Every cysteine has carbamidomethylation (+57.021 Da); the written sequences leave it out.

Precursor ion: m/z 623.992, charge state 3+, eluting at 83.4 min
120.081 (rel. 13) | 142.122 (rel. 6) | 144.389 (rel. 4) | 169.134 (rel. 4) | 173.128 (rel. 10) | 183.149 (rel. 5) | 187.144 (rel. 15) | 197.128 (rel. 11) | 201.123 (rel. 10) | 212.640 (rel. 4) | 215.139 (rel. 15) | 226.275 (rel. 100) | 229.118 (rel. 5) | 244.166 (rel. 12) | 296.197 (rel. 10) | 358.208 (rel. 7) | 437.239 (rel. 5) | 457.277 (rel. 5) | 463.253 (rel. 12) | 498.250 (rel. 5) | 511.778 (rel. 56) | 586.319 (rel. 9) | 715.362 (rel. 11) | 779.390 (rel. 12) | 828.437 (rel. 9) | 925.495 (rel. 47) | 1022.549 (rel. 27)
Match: LTVEGFSNPPLEEVNPK
Confidence in the match: 0.99
Mods: none; Matched intensity: 67%; Cleavages seen: 9 of 16; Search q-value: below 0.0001; Stretches of unproven order: L1-T2, V3-N8, P16-K17
Labelled peaks:
mz,ion
120.081,imm(F)
173.128,int(TV-CO)
187.144,a2
197.128,b2-H2O
201.123,int(TV)
215.139,b2
229.118,int(VE)
244.166,y2
296.197,b3-H2O
358.208,y3
437.239,int(PPLE)
457.277,y4
463.253,y8^2
511.778,y9^2
586.319,y5
715.362,y6
828.437,y7
925.495,y8
1022.549,y9

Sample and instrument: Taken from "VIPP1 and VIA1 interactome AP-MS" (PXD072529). The study covers Synechocystis sp. PCC 6803 and Chlamydomonas reinhardtii. Conditions of this sample: extract: co-immunoprecipitation eluate, in-gel trypsin digest. Enzymatic digestion was performed using trypsin. Fragmented by HCD.